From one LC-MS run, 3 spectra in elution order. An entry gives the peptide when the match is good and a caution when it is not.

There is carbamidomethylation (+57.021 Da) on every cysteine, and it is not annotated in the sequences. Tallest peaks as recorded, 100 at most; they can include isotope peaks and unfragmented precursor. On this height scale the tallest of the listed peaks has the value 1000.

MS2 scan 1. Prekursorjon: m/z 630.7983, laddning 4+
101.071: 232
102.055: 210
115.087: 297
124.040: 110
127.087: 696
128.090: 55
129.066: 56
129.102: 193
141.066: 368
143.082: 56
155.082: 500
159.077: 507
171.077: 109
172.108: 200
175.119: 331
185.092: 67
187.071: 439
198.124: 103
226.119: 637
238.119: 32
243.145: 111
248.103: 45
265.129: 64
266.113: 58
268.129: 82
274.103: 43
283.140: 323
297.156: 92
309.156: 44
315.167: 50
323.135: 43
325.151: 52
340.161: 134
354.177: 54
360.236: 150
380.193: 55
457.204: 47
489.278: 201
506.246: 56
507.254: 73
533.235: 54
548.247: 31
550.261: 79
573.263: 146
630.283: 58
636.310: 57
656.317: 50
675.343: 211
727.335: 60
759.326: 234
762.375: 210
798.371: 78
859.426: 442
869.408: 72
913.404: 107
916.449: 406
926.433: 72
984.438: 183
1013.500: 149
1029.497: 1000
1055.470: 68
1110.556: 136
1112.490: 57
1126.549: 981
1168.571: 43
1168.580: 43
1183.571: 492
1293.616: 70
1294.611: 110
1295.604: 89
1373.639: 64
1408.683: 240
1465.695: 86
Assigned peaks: 101.07 is imm(Q), 102.06 is imm(E), 115.09 is AA-CO internal, 127.09 is PG-CO internal, 128.09 is PG-CO internal isotope, 129.07 is GA internal, 143.08 is AA internal, 155.08 is PG internal, 159.08 is a2, 171.08 is P[Oxidation]G internal, 172.11 is y3-NH3++, 175.12 is y1, 185.09 is PS internal, 187.07 is b2, 198.12 is PQ-CO internal, 226.12 is PQ internal, 243.15 is NK internal, 268.13 is GPP[Oxidation] internal, 274.10 is b3, 283.14 is GPQ internal, 297.16 is PGAA internal, 315.17 is KGE internal, 325.15 is GPP[Oxidation]G internal, 340.16 is GPQG internal, 354.18 is AGPQ internal, 360.24 is y3, 380.19 is PQGP internal, 457.20 is b10++, 489.28 is y4, 506.25 is y10-H2O++, 550.26 is PQGPP[Oxidation]G internal, 573.26 is b6, 656.32 is y13++, 675.34 is y6, 759.33 is b8, 762.38 is y7, 859.43 is y8, 913.40 is b10, 916.45 is y9, 984.44 is b11, 1029.50 is y10, 1055.47 is b12, 1112.49 is b13, 1126.55 is y11, 1183.57 is y12, 1293.62 is y13-H2O, 1294.61 is y13-NH3, 1295.60 is y13-NH3 isotope, 1408.68 is y14, 1465.70 is y15
Best match: GESGNKGEPGAAGPQGPP[Oxidation]GPSGEEGKR - 45%; alternatively GESGNKGEPGAAGPQGP[Oxidation]PGPSGEEGKR - 30%
The doubt is over which residue is modified.

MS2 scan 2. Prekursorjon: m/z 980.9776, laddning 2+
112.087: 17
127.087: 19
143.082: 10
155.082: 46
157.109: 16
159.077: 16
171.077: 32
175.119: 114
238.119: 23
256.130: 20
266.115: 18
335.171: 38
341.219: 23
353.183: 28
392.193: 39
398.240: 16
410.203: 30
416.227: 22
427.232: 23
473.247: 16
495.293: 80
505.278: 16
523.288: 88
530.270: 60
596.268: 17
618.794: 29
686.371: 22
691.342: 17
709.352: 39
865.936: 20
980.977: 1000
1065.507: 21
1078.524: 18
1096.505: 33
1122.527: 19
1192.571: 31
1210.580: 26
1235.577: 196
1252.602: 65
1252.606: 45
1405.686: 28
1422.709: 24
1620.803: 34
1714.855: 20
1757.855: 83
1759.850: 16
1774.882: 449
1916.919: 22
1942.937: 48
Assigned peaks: 112.09 is imm(R-NH3), 127.09 is PG-CO internal, 143.08 is P[Oxidation]G-CO internal, 155.08 is PG internal, 157.11 is y1-H2O, 159.08 is a2, 171.08 is P[Oxidation]G internal, 175.12 is y1, 256.13 is a3, 266.12 is b3-H2O, 353.18 is PGPT internal, 410.20 is PGPTG internal, 416.23 is y4, 473.25 is y5, 523.29 is PGPTGL internal, 530.27 is y6, 596.27 is b7, 686.37 is y7, 691.34 is b8-H2O, 709.35 is b8, 980.98 is precursor++, 1065.51 is y11-NH3, 1122.53 is y12-NH3, 1235.58 is y13-NH3, 1252.60 is y13, 1405.69 is y15-NH3, 1422.71 is y15, 1620.80 is y17, 1757.86 is y19-NH3, 1774.88 is y19
Best match: GEPGPTGLP[Oxidation]GPP[Oxidation]GERGGP[Oxidation]GAR - 70%

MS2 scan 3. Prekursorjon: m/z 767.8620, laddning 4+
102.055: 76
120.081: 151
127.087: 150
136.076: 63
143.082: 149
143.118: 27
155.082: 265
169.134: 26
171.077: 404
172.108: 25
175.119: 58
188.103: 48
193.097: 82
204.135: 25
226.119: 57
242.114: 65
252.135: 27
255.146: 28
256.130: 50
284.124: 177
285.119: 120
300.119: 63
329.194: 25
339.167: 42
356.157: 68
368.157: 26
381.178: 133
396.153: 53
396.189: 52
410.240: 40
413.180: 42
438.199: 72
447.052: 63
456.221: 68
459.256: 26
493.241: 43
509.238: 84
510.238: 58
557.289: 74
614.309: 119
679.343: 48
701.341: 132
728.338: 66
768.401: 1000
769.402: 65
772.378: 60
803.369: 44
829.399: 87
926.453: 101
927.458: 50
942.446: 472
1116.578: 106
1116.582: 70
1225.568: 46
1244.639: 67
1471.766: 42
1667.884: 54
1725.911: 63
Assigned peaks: 102.06 is imm(E), 120.08 is imm(F), 143.12 is a2, 175.12 is y1, 242.11 is P[Oxidation]GA internal, 252.14 is GPP internal, 255.15 is y2-NH3, 284.12 is PGE internal, 300.12 is GEP[Oxidation] internal, 329.19 is y3, 339.17 is PP[Oxidation]GA internal, 381.18 is P[Oxidation]GPP[Oxidation] internal, 396.19 is P[Oxidation]GPQ internal, 438.20 is P[Oxidation]GPP[Oxidation]G internal, 509.24 is P[Oxidation]GPP[Oxidation]GA internal, 510.24 is P[Oxidation]GPP[Oxidation]GA internal isotope, 557.29 is y5, 614.31 is y6, 679.34 is b8, 701.34 is y7, 772.38 is y8, 803.37 is y17++, 829.40 is y9, 942.45 is y10, 1225.57 is y13
Best match: GLP[Oxidation]GPP[Oxidation]GAP[Oxidation]GPQGFQGPPGEPGEP[Oxidation]GASGPMGPR - 35%

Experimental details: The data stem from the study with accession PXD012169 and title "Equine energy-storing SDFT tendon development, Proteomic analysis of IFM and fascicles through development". Origin (species): Equus caballus. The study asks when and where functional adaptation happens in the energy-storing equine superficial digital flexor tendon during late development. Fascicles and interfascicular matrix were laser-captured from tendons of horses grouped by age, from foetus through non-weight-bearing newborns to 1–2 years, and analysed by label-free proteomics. Laser capture microdissection of frozen SDFT sections; RapiGest solubilisation, trypsin digestion; UltiMate 3000 nanoLC on a 1 h gradient coupled to Q Exactive; label-free quantification in PEAKS. Recorded for this sample: material: superficial digital flexor tendon fascicles. Digestion was done with trypsin. MS used: Q Exactive.